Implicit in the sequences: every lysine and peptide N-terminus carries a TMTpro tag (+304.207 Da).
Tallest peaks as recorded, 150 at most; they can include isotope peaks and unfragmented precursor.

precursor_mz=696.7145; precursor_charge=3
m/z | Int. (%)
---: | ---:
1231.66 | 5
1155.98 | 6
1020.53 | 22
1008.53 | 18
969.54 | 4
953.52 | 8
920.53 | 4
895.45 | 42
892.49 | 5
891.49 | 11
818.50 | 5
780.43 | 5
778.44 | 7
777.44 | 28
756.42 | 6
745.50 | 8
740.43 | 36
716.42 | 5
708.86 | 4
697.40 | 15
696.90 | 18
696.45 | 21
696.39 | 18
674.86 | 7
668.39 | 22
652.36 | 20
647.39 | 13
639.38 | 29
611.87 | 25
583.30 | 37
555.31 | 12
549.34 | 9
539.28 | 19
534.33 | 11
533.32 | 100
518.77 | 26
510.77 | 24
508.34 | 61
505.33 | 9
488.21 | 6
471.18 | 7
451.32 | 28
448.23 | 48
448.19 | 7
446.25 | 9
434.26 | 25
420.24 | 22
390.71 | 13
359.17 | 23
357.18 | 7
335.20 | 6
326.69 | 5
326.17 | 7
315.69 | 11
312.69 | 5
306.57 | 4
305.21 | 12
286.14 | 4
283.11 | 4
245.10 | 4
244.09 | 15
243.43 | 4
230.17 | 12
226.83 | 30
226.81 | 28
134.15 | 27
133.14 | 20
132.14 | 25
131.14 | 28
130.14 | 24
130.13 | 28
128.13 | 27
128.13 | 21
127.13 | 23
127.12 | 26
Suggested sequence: EVPFNEVNVTM(+15.99)GK - confident
Mods: oxidation on M11
Molecular formula: C80[13C]14H152N18[15N]4O28S
Mass error: -0.1 ppm
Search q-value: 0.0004
Organism: Bdellovibrio bacteriovorus
Measured neutral mass: 2087.122 Da
Order taken from the database: P3-F4, N8-V9, T10-M11
Peak assignments:
127.12  reporter ion
127.13  reporter ion
128.13  reporter ion
128.13  reporter ion
130.13  reporter ion
130.14  reporter ion
131.14  reporter ion
132.14  reporter ion
133.14  reporter ion
134.15  reporter ion
305.21  tag ion
359.17  internal-PFN
434.26  b1+
451.32  y1+
488.21  internal-PFNE
505.33  a2+
508.34  y2+
533.32  b2+
534.33  b2+ iso1
756.42  y4+
777.44  b4+
778.44  b4+ iso1
891.49  b5+
892.49  b5+ iso1
969.54  y6+
1020.53  b6+

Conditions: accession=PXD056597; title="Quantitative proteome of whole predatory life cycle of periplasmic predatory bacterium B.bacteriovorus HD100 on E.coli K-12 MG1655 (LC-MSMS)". organism=Bdellovibrio bacteriovorus HD100. Sample conditions: strain: HD100 and K-12 MG1655; material: cell pellet; genotype: wild type; medium: Ca/HEPES buffer. Peptides were generated by digestion with trypsin. Spectra were acquired on Orbitrap Fusion Lumos.